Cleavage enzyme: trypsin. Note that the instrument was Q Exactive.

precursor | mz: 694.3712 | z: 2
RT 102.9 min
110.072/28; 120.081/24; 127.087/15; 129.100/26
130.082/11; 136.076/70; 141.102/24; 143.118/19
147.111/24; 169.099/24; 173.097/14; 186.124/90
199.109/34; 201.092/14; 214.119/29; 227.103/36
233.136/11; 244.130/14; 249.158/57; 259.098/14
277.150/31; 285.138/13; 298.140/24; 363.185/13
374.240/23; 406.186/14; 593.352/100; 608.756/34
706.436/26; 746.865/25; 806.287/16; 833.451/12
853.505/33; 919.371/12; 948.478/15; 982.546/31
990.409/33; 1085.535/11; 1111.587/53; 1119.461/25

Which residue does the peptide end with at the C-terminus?
That is arginine (R).

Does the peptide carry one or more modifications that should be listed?
No, there is none to report.

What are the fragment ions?
y5	593.35
y6	706.44
y7	853.51
y8	982.55
y9	1111.59
a2	249.16
imm. H	110.07
imm. F	120.08
imm. Y	136.08

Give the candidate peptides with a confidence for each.
YLEEFIPAHLR (confident)